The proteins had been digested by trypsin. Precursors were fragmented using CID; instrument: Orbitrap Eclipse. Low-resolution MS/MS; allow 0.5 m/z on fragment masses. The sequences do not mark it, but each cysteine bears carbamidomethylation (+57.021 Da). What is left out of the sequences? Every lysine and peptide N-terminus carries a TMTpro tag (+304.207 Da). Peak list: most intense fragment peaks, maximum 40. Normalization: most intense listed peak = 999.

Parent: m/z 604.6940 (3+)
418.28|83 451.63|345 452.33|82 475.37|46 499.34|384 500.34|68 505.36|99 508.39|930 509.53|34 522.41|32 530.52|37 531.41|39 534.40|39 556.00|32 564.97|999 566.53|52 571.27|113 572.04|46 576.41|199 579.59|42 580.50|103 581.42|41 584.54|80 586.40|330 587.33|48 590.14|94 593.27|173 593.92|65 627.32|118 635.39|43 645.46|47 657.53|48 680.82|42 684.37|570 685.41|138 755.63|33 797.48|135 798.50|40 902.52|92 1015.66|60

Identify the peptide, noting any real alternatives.
NILQELLGQPVQR (confident, 99%)

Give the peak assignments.
y(4) = 499.34 | y(5) +Q = 627.32 | y(6) +G = 684.37 | y(7) +L = 797.48 | b(3) +NIL = 645.46 | b(5) +QE = 902.52 | b(6) +L = 1015.66 | b(6)^2+ = 508.39 | b(7)^2+ +L = 564.97 | b(8)^2+ +G = 593.27 | b(9)^2+ +Q = 657.53 | b(7)-H2O^2+ = 556.00 | y(10)^2+ or b(8)-H2O^2+ = 584.54 | y(4) isotope = 500.34 | y(6) isotope = 685.41 | y(7) isotope = 798.50

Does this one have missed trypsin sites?
Missed cleavages: none.

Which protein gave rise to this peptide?
Eukaryotic translation initiation factor 4E transporter (EIF4ENIF1, Q9NRA8), residues 525 to 537.

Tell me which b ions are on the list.
b3, b5, b6, b7, b8 and b9.